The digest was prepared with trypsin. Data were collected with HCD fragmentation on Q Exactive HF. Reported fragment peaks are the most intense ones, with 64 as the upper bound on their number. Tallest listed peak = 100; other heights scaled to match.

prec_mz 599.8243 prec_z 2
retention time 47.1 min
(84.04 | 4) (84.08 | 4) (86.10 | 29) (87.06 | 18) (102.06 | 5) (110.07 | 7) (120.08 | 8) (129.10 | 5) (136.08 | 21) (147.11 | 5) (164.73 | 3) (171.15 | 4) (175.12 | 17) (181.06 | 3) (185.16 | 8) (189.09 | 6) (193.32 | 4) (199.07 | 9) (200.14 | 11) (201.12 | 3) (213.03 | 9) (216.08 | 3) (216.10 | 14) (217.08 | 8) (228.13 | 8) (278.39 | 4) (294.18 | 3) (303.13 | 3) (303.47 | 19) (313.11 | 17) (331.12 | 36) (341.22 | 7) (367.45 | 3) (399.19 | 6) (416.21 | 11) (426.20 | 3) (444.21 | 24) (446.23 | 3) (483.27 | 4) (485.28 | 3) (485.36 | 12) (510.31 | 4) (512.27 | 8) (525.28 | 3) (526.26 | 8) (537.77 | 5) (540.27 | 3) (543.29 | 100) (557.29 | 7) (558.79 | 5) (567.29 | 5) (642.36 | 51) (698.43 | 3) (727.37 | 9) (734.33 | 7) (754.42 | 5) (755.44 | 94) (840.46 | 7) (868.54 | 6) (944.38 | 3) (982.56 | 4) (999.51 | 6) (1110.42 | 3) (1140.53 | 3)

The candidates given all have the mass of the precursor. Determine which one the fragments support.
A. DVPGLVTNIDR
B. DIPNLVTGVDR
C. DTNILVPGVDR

Choose C, DTNILVPGVDR. The b and y ions that match come to 1 for A, 1 for B and 9 for C.

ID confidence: firm
Ions assigned:
L/I immonium	86.10
N immonium	87.06
y_1	175.12
a_2	189.09
b_2-H2O	199.07
internal-NI-CO	200.14
internal-TN	216.10
b_2	217.08
internal-NI	228.13
a_3	303.13
b_3-H2O	313.11
b_3	331.12
internal-NIL	341.22
a_4	416.21
b_4	444.21
y_5-NH3	526.26
b_5-NH3	540.27
y_5	543.29
b_5	557.29
y_6	642.36
y_7	755.44
y_9	982.56